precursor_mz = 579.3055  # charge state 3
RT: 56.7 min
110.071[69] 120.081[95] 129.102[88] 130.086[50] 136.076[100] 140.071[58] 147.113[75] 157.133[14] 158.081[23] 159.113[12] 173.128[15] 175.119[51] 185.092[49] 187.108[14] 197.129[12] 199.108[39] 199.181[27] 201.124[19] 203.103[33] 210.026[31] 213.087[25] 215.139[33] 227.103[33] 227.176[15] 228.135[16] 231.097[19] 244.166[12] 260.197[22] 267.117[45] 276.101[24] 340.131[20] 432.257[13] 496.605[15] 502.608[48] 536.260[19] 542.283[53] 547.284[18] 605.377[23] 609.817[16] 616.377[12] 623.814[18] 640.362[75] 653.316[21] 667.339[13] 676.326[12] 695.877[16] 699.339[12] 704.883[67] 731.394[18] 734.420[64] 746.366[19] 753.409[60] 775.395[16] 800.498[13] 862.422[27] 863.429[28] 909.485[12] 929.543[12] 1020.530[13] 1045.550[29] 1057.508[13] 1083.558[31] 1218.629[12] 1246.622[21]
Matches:
1. ETPETLRPQFNYLK, 0.90
Mods: none
Elemental formula: C79H122N20O24
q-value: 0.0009
From protein: DNA polymerase I (polA, A0A857DJX1)
Residues: 97-110
Protein's organism: Dehalobacter restrictus
Residues the ladder does not order: E1-T2, T5-R7, P8-Y12
Fragment matches: immonium F (120.081), y1-18 (129.102), y1-17 (130.086), immonium Y (136.076), y1 (147.113), a2 (203.103), b2-18 (213.087), b2 (231.097), y2 (260.197), y12^3 (502.608), y10^2 (640.362), b6-18 (653.316), y5-17 (667.339), y11-18^2 (695.877), y11^2 (704.883), y12^2 (753.409), y7 (909.485)

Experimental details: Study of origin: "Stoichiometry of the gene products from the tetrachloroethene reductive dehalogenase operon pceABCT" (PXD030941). The sample was sourced from Dehalobacter restrictus. Enzymatic digestion was performed using trypsin. Data were collected with HCD fragmentation on Orbitrap Exploris 480.